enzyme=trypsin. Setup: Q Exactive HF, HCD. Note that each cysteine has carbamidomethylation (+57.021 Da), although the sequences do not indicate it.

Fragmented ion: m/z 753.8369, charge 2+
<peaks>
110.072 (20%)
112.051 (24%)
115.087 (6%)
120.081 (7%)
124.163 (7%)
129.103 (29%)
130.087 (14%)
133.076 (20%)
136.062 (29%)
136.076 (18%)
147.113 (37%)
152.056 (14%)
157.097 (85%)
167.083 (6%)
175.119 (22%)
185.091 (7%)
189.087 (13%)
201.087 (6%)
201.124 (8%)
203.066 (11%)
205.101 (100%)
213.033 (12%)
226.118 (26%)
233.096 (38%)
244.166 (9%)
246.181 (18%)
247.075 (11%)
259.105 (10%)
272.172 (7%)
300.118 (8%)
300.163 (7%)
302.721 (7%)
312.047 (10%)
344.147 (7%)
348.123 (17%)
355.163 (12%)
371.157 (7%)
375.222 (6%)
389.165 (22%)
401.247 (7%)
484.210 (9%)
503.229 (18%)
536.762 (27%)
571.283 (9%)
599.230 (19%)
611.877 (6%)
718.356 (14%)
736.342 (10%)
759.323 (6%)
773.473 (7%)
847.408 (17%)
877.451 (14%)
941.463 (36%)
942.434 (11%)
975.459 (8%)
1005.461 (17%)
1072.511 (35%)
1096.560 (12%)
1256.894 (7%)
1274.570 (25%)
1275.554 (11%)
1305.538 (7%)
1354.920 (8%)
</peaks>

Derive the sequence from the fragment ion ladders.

The neutral mass calculated from the precursor m/z 753.8369 and charge 2+ is 1505.659 Da.

y ladder from the C-terminus, baseline water + proton = 19.018:
y1 147.113: +128.095 = K
y2 246.181: +99.068 = V
y3 375.222: +129.041 = E
y 718.356: +343.134 = an open gap
y 847.408: +129.052 = E
y 975.459: +128.051 = Q
y 1072.511: +97.052 = P
y 1274.570: +202.059 = tentatively A + M, or D + S, order unknown
End of the y ladder to MH+: 232.10 = tentatively M + T, order unknown

The b-ion series, read from the N-terminus, with a start of 1.007 (one proton):
b2 233.096: +232.089 = tentatively M + T, order unknown
b3 348.123: +115.027 = D

The complement of y 1072.511 lies 87.04 from b 348.123: S

So far the sequence reads <gap 232.089>DSPQE<gap 343.134>EVK, with masses in place of the unread parts.

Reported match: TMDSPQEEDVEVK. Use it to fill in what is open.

Gap 232.089 -> TM (232.088)
Gap 343.134 -> EDV (343.138)
Its calculated mass is 1505.656 Da, and the precursor gives 1505.659.

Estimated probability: 0.99
Annotated peaks:
129.103: y1-H2O
130.087: y1-NH3
147.113: y1
205.101: a2
233.096: b2
246.181: y2
300.118: internal DSP
344.147: internal EDV
348.123: b3
355.163: internal PQE
375.222: y3
536.762: y9++
571.283: y10-H2O++
599.230: internal PQEED
718.356: y6
847.408: y7
975.459: y8
1072.511: y9
1274.570: y11